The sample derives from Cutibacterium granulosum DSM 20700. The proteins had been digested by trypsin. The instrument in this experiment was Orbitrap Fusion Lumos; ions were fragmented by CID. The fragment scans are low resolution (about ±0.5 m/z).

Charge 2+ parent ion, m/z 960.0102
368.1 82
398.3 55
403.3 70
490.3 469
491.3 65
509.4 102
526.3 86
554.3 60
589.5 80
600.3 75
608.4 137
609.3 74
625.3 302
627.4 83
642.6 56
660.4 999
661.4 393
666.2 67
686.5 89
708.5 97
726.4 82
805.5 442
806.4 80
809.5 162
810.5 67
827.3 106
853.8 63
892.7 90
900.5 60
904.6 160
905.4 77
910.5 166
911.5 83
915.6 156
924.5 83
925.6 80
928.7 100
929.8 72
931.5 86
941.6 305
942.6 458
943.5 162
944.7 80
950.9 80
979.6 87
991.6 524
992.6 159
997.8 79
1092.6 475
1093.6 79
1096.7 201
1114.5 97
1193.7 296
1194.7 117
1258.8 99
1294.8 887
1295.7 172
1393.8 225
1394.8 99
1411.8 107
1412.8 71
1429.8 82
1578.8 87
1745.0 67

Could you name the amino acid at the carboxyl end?
R, that is, arginine.

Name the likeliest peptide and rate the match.
IVQNAVTTTSVDTVSLDR, probability 0.99

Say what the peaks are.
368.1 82 ?
398.3 55 ?
403.3 70 y3
490.3 469 y4
491.3 65 y4 iso1
509.4 102 b5-NH3
526.3 86 b5
554.3 60 ?
589.5 80 y5
600.3 75 ?
608.4 137 b6-NH3
609.3 74 ?
625.3 302 b6
627.4 83 ?
642.6 56 ?
660.4 999 ?
661.4 393 ?
666.2 67 ?
686.5 89 ?
708.5 97 b7-H2O
726.4 82 b7
805.5 442 y7
806.4 80 y7 iso1
809.5 162 b8-H2O
810.5 67 ?
827.3 106 b8
853.8 63 ?
892.7 90 ?
900.5 60 a9
904.6 160 y8
905.4 77 ?
910.5 166 b9-H2O
911.5 83 ?
915.6 156 ?
924.5 83 ?
925.6 80 ?
928.7 100 b9
929.8 72 b9 iso1
931.5 86 ?
941.6 305 ?
942.6 458 ?
943.5 162 ?
944.7 80 ?
950.9 80 precursor-H2O++
979.6 87 ?
991.6 524 y9
992.6 159 y9 iso1
997.8 79 b10-H2O
1092.6 475 y10
1093.6 79 y10 iso1
1096.7 201 b11-H2O
1114.5 97 b11
1193.7 296 y11
1194.7 117 y11 iso1
1258.8 99 ?
1294.8 887 y12
1295.7 172 y12 iso1
1393.8 225 y13
1394.8 99 y13 iso1
1411.8 107 b14-H2O
1412.8 71 ?
1429.8 82 b14
1578.8 87 y15
1745.0 67 b17

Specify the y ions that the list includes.
y3, y4, y5, y7, y8, y9, y10, y11, y12, y13 and y15.